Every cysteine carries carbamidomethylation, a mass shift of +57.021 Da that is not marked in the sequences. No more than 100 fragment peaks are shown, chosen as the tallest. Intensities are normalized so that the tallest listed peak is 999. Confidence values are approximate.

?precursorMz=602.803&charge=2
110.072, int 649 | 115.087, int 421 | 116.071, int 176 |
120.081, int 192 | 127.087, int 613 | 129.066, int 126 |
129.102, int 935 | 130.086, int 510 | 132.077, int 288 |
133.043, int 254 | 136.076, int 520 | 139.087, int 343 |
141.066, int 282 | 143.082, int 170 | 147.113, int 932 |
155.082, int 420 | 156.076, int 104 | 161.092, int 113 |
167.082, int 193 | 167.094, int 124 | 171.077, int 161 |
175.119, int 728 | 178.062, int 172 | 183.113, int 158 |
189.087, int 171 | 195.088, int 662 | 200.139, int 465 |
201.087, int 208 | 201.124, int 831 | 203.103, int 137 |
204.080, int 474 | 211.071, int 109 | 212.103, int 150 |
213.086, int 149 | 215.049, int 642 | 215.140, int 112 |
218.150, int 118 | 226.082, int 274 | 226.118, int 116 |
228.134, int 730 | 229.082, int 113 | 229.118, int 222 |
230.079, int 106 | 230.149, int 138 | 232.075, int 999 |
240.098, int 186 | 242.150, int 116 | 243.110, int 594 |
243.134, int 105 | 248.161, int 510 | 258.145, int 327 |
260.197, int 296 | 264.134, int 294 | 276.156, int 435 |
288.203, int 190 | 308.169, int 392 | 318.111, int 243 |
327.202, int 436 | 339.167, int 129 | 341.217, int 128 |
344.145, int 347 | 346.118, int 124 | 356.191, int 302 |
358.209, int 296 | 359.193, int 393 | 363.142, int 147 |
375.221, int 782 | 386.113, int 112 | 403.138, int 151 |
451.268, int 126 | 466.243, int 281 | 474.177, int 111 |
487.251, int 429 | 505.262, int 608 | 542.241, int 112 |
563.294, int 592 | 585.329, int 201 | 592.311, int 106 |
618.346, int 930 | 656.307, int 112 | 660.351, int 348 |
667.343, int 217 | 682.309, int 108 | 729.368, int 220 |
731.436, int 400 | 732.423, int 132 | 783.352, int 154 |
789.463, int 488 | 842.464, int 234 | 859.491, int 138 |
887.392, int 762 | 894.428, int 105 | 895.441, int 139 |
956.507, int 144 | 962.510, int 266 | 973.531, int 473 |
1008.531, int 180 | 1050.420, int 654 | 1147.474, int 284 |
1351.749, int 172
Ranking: {"ACNQLLEQTK": "99%"}
Formula: C49H85N15O18S
Backbone bonds with an ion: 7 of 9
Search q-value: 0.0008
Observed mass: 1203.591 Da
Order not shown by the fragments: A1-C2, E7-Q8
Peaks accounted for: 129.102 = y1-H2O, 130.086 = y1-NH3, 133.043 = imm. C(cam), 147.113 = y1, 204.080 = a2, 230.149 = y2-H2O, 232.075 = b2, 248.161 = y2, 346.118 = b3, 356.191 = internal-NQL, 358.209 = y3-H2O, 359.193 = y3-NH3, 403.138 = internal-CNQ, 474.177 = b4, 487.251 = y4-H2O, 505.262 = y4, 618.346 = y5, 731.436 = y6, 842.464 = y7-NH3, 859.491 = y7, 956.507 = y8-NH3, 973.531 = y8

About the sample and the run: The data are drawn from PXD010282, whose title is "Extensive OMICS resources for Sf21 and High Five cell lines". The study's record names Spodoptera frugiperda and Trichoplusia ni. Conditions of this sample: strain: Sf21; material: cells; extract: tryptic peptides, high pH reversed-phase prefractionated; method: MaxQuant Andromeda peak list, HCD FTMS. Protein cleavage by trypsin. These are deconvoluted peaks, so an ion of higher charge, the precursor included, can appear at its 1+ m/z.